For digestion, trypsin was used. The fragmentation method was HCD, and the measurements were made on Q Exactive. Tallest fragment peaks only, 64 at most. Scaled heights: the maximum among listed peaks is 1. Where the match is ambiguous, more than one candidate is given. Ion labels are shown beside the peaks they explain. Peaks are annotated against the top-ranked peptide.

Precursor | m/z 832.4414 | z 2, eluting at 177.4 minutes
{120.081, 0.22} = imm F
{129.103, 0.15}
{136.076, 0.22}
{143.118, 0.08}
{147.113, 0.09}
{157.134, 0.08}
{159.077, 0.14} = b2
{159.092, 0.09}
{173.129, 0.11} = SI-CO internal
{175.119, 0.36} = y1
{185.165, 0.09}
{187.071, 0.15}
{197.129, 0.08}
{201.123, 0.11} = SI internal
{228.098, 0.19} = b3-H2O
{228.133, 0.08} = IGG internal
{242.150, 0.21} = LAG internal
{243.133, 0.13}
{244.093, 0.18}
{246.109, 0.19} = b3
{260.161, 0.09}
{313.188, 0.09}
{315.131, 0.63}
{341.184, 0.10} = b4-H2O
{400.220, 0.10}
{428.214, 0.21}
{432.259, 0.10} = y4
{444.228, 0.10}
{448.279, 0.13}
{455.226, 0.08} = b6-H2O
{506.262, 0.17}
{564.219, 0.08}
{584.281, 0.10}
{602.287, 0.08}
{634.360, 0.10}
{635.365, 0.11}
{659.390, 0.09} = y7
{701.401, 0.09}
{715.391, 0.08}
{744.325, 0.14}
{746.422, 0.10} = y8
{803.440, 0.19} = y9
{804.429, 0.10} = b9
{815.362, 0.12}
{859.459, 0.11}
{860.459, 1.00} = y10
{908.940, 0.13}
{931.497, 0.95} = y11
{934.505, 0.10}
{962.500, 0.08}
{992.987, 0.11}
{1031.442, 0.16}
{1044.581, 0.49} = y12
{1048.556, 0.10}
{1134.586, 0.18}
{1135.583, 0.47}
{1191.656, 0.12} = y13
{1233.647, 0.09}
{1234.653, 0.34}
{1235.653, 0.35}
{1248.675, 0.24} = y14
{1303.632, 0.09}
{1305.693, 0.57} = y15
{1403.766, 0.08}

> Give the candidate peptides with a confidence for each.
SASIGGFLAGGSGGIGSIR
Confidence: 0.99
Looks chimeric with: ADQIVSNADIWSTLK (2+, m/z 830.94): y1 147.113, b2 187.071, b3 315.131, b4 428.214, y4 448.279, y5 634.360, y10 1134.586, y11 1233.647